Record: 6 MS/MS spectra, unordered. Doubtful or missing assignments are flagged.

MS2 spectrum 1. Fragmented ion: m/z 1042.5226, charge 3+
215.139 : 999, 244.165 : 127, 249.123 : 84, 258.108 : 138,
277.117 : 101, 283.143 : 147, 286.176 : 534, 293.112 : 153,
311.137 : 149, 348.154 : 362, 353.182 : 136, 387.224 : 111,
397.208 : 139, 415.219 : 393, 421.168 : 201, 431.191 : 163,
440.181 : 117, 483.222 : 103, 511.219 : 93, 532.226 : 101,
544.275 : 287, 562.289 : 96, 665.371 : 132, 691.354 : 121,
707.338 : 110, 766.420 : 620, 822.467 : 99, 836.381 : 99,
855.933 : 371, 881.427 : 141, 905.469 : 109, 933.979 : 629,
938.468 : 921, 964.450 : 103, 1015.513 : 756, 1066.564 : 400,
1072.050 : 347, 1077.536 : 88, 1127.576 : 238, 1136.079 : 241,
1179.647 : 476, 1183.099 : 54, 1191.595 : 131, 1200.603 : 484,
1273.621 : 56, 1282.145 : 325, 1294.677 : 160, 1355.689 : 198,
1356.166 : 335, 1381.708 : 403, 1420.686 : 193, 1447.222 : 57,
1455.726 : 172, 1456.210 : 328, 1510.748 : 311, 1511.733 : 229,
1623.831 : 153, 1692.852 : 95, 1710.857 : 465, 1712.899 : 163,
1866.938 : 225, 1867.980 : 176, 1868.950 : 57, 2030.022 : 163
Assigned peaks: 665.371: y6, 766.420: y7, 938.468: y9, 1066.564: y10, 1179.647: y11, 1294.677: y12, 1381.708: y13, 691.354: y13^2, 1510.748: y14, 1623.831: y15, 1710.857: y16, 855.933: y16^2, 905.469: y17^2, 1866.938: y18, 933.979: y18^2, 2030.022: y19, 1015.513: y19^2, 1072.050: y20^2, 1136.079: y21^2, 1200.603: y22^2, 1282.145: y23^2, 1455.726: y26^2, 215.139: b2, 286.176: b3, 415.219: b4, 562.289: b5, 1692.852: y16-H2O, 1127.576: y21-NH3^2, 1191.595: y22-H2O^2, 1273.621: y23-NH3^2, 397.208: b4-H2O, 544.275: b5-H2O, 707.338: b6-H2O, 836.381: b7-H2O, 964.450: b8-H2O, 1077.536: b9-H2O, 387.224: a4, 249.123: internal-EF-CO, 258.108: internal-EQ, 277.117: internal-EF, 283.143: internal-FY-CO, 293.112: internal-YE, 311.137: internal-FY, 348.154: internal-AEF, 421.168: internal-YEQ, 440.181: internal-EFY, 511.219: internal-AEFY
Assignment: TIAEFYEQLYGVSLESDLKGDTSGAFKR selected as M+1 (confidence 99%)
Modified residues: none
Formula: C140H214N34O47
Intensity explained: 83%
Neutral mass: 3124.546 Da (M+1 peak)

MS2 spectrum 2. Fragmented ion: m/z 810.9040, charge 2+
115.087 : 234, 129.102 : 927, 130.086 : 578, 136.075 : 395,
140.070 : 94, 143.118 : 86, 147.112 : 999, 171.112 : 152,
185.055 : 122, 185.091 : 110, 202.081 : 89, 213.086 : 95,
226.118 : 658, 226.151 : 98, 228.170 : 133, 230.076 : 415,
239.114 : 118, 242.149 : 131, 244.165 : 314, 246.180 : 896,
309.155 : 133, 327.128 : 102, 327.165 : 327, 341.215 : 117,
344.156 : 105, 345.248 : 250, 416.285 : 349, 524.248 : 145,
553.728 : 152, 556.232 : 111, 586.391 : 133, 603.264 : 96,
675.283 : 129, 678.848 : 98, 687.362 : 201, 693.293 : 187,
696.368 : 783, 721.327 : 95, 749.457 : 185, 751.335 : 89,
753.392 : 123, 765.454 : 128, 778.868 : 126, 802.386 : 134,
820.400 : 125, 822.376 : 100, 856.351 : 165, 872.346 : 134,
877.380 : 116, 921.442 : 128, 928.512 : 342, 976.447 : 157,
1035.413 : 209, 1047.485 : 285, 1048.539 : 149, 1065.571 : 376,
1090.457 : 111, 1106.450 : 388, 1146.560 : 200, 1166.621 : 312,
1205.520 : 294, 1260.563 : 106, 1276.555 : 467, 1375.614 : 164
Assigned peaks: none
Assignment: none found
Neutral mass: 1619.793 Da

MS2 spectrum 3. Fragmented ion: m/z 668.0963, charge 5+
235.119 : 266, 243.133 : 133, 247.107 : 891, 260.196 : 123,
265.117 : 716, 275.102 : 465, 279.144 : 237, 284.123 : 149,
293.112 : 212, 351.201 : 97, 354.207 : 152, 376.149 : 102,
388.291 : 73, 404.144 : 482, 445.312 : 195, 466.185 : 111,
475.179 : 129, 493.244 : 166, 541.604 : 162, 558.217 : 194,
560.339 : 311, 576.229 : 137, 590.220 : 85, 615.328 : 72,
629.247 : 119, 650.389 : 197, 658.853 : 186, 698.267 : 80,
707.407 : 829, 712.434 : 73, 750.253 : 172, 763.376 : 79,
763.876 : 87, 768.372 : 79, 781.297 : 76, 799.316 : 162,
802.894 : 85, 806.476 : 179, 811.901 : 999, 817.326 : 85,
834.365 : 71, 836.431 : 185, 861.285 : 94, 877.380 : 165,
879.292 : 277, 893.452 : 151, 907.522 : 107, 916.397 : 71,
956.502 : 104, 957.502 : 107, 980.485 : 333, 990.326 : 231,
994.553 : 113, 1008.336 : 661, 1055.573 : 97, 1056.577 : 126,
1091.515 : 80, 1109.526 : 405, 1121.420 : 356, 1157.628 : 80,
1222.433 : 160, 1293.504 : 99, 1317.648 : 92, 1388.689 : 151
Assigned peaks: 260.196: y2, 445.312: y3, 560.339: y4, 707.407: y5, 354.207: y5^2, 806.476: y6, 907.522: y7, 994.553: y8, 1157.628: y9, 1317.648: y10, 1388.689: y11, 763.376: y12^2, 811.901: y13^2, 541.604: y13^3, 834.365: y20^3, 877.380: y21^3, 293.112: b2, 802.894: y13-H2O^2, 275.102: b2-H2O, 404.144: b3-H2O, 475.179: b4-H2O, 576.229: b5-H2O, 265.117: a2, 235.119: internal-PH, 243.133: internal-LE, 466.185: internal-PHAC[+57.0215], 629.247: internal-PHAC[+57.0215]Y, 763.876: y12^2 M+1
Assignment: EYEATLEEC[+57.0215]C[+57.0215]AKDDPHAC[+57.0215]YSTVFDK[+57.0215]LK (confidence 60%); else EYEATLEEC[+57.0215]C[+57.0215]AKDDPHAC[+57.0215]YSTVFD[+57.0215]KLK (confidence 10%)
The doubt is over which residue is modified.
Neutral mass: 3335.445 Da

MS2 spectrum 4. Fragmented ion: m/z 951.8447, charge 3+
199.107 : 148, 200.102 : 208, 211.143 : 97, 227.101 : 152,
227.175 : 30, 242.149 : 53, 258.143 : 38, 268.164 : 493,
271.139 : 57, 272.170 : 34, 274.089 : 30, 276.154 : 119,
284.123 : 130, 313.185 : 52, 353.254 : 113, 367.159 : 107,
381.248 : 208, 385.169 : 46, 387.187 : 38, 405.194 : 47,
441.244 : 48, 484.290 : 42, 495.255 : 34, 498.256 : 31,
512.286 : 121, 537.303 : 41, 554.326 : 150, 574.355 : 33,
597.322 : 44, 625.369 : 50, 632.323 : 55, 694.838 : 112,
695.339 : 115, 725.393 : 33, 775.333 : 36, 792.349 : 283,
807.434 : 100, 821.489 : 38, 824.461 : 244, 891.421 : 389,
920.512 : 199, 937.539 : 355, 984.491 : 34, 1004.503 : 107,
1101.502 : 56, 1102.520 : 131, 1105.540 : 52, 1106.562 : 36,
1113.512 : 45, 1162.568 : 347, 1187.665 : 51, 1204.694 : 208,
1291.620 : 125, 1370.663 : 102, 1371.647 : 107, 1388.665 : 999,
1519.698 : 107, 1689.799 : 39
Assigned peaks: 276.154: y2, 405.194: y3, 632.323: y5, 792.349: y6, 891.421: y7, 1004.503: y8, 1105.540: y9, 1162.568: y10, 1291.620: y11, 1388.665: y12, 694.838: y12^2, 200.102: b2, 313.185: b3, 441.244: b4, 554.326: b5, 725.393: b7, 824.461: b8, 937.539: b9, 1204.694: b12, 258.143: y2-H2O, 387.187: y3-H2O, 775.333: y6-NH3, 1370.663: y12-H2O, 1371.647: y12-NH3, 537.303: b5-NH3, 807.434: b8-NH3, 920.512: b9-NH3, 1187.665: b12-NH3, 199.107: internal-PE-CO, 211.143: internal-LP, 227.101: internal-PE, 242.149: internal-QL, 268.164: internal-PIG, 271.139: internal-GNV, 284.123: internal-PEG, 381.248: internal-LPIG, 385.169: internal-PEGT, 498.256: internal-PEGTI, 597.322: internal-PEGTIV, 695.339: y12^2 M+1
Assignment: AQLQIGNVLPIGLM[+15.9949]PEGTIVC[+57.0215]NLEEK selected as M+1 (confidence 60%); else AQLQIGNVLP[+15.9949]IGLMPEGTIVC[+57.0215]NLEEK selected as M+1 (confidence 30%)
The doubt is over which residue is modified.
Neutral mass: 2852.512 Da (M+1 peak)

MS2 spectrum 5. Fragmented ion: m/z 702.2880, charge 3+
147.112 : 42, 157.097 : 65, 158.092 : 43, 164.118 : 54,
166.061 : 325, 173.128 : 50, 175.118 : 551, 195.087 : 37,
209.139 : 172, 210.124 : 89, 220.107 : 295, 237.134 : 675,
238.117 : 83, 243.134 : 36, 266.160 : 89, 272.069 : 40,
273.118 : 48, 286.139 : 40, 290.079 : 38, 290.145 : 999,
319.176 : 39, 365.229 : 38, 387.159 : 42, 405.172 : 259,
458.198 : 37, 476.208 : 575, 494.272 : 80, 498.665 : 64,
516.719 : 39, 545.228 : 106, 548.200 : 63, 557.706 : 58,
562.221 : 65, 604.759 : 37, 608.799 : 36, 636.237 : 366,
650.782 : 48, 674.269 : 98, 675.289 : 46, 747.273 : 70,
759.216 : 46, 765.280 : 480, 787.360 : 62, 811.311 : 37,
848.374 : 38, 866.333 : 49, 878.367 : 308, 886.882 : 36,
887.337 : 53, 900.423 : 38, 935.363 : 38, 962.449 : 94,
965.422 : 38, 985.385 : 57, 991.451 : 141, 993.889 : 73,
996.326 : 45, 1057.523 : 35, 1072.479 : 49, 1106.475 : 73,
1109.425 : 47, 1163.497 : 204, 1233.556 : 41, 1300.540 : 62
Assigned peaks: 175.118: y1, 290.145: y2, 405.172: y3, 476.208: y4, 636.237: y5, 765.280: y6, 878.367: y7, 991.451: y8, 1106.475: y9, 1163.497: y10, 650.782: y11^2, 237.134: b2, 365.229: b3, 494.272: b4, 557.706: b9^2, 158.092: y1-NH3, 273.118: y2-NH3, 387.159: y3-H2O, 458.198: y4-H2O, 747.273: y6-H2O, 545.228: y9-NH3^2, 209.139: a2, 195.087: internal-HG, 243.134: internal-LE, 266.160: internal-HK, 272.069: internal-EC[+57.0215]-H2O, 286.139: internal-GDL, 290.079: internal-EC[+57.0215]
Assignment: VHKEC[+57.0215]C[+47.9847]HGDLLEC[+57.0215]ADDR (confidence 90%)
Modified residues: carbamidomethylation on C5, trioxidation on C6 and carbamidomethylation on C13
Formula: C81H129N27O33S3
Intensity explained: 70%
Neutral mass: 2103.842 Da

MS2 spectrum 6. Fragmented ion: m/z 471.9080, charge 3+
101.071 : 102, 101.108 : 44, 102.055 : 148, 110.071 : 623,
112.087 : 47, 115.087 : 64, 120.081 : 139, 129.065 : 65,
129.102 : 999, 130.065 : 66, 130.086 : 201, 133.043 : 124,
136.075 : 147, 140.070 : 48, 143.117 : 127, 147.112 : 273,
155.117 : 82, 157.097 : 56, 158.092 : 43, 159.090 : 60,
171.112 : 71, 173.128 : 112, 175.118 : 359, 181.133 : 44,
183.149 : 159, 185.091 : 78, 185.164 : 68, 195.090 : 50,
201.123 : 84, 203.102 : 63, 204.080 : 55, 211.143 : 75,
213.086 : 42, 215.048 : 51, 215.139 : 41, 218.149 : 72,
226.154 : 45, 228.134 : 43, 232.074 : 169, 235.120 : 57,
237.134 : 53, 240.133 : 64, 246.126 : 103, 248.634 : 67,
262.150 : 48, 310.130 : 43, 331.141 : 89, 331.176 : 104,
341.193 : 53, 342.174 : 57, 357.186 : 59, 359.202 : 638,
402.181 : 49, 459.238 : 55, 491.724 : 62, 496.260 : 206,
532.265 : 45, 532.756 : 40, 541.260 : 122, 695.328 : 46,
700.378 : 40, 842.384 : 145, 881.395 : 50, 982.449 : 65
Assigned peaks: 175.118: y1, 262.150: y2, 359.202: y3, 496.260: y4, 248.634: y4^2, 842.384: y7, 459.238: b4, 700.378: b7, 158.092: y1-NH3, 341.193: y3-H2O, 342.174: y3-NH3, 211.143: b2-NH3, 101.108: a1, 331.141: internal-VAC[+57.0215], 402.181: internal-AC[+57.0215]IG, 110.071: H immonium, 112.087: R-NH3 immonium, 133.043: C(cam) immonium, 159.090: W immonium
Assignment: KVAC[+57.0215]IGAW[+31.9898]HPSR (confidence 90%)
Modified residues: carbamidomethylation on C4 and dioxidation on W8
Formula: C61H96N20O17S
Intensity explained: 38%
Neutral mass: 1412.702 Da

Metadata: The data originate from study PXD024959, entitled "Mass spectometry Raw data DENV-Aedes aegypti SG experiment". The study covers Aedes aegypti and Dengue virus. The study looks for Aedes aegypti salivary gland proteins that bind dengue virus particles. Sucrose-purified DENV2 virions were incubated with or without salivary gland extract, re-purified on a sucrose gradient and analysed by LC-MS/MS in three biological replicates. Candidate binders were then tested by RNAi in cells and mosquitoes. DENV2 virions grown in C6/36 cells, sucrose-gradient purified, incubated 1 h at 30 °C with or without salivary gland extract, re-purified, heat inactivated, precipitated, trypsin digested; LC-MS/MS on Orbitrap; Mascot/Scaffold search. enzyme=trypsin.